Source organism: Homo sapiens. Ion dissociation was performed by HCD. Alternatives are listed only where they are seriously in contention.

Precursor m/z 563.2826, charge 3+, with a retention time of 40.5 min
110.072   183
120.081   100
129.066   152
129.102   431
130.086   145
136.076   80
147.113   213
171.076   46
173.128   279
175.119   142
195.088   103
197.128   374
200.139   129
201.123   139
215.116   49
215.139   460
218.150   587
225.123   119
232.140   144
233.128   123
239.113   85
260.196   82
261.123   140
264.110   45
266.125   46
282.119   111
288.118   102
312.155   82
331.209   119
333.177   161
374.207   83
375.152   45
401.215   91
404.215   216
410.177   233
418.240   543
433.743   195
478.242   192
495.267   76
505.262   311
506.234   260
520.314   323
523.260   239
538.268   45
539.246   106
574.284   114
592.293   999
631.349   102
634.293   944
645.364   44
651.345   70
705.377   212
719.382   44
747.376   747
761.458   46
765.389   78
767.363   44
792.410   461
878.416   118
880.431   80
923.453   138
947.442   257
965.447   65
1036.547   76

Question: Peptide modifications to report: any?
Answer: Modifications to report: none.

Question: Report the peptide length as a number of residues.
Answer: Residues: 16.

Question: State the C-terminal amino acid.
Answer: K, lysine.

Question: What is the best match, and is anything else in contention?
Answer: EISGHQLMSLSTADAK
Match probability: 99%

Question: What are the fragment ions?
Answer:
- 110.07: Imm-H
- 129.10: y1-H2O
- 130.09: y1-NH3
- 147.11: y1
- 195.09: int. GH
- 200.14: y2-H2O
- 201.12: y2-NH3
- 215.14: a2
- 218.15: y2
- 225.12: b2-H2O
- 264.11: int. SGH-H2O
- 266.13: int. HQ
- 282.12: int. SGH
- 288.12: int. TAD
- 312.16: b3-H2O
- 333.18: y3
- 375.15: int. STAD
- 404.22: y4
- 410.18: int. SGHQ
- 505.26: y5
- 506.23: b5-H2O
- 574.28: y6-H2O
- 592.29: y6
- 634.29: b6-H2O
- 705.38: y7
- 747.38: b7-H2O
- 765.39: b7
- 792.41: y8
- 878.42: b8-H2O
- 923.45: y9
- 965.45: b9-H2O

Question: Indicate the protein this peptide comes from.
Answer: Phytanoyl-CoA hydroxylase-interacting protein (PHYHIP, Q92561), residues 301 to 316.

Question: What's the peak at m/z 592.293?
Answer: The peak at m/z 592.293 is the ion y6, which here means the last 6 residues (STADAK), charge 1+.

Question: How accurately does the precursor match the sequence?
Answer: We calculate m/z 563.2822, so the error is +0.8 ppm.

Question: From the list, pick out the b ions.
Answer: b7.